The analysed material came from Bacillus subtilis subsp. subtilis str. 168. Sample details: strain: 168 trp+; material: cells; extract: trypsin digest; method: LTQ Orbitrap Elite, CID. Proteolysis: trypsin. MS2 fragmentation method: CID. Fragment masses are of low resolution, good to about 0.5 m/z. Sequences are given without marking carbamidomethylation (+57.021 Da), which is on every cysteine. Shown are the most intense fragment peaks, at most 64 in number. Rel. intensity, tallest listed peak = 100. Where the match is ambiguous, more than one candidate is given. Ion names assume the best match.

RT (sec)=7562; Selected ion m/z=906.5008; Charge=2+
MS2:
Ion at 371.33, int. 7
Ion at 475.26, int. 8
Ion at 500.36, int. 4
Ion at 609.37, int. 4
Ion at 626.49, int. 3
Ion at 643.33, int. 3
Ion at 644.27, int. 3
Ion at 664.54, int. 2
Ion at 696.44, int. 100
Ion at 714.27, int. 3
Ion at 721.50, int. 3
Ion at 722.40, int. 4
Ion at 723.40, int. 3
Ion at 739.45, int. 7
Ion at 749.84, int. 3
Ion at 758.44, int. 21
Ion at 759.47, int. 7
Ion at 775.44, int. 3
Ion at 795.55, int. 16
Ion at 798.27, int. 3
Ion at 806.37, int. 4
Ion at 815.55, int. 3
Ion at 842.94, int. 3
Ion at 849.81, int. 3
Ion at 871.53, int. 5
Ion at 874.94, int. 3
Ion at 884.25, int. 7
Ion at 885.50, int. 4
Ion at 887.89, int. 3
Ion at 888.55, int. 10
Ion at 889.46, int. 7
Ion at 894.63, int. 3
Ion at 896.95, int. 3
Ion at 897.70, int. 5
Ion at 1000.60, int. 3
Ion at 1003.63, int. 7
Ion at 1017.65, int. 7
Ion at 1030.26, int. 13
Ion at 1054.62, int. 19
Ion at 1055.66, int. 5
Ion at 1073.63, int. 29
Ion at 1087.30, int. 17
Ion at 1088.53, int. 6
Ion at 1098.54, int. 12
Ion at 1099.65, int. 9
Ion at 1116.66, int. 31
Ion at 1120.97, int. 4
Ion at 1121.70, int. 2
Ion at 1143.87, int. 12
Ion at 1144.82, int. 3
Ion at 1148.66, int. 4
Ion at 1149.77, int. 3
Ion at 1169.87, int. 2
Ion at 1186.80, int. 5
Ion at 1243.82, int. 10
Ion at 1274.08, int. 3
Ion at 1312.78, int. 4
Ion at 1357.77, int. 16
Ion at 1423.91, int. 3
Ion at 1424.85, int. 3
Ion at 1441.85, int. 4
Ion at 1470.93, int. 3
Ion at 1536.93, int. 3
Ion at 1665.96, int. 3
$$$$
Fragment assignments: 696.44 y(6), 1116.66 b(10), 1073.63 y(9), 795.55 y(7), 1357.77 y(12), 1098.54 b(10)-H2O, 1243.82 y(11), 371.33 y(3), 739.45 b(7), 1017.65 b(9), 1186.80 y(10), 897.70 precursor-H2O 2+, 1441.85 b(13), 885.50 b(8)-NH3, 609.37 b(6)-NH3, 722.40 b(7)-NH3, 500.36 y(4), 1312.78 b(12), 721.50 b(7)-H2O, 626.49 b(6), 1424.85 b(13)-NH3, 1470.93 y(13), 1423.91 b(13)-H2O, 1000.60 b(9)-NH3
Peptide matches:
1. ILDINGLYDVPVEPVR: near certain
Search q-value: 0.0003; From protein: Putative membrane protease YugP (yugP, O05248); Species: Bacillus subtilis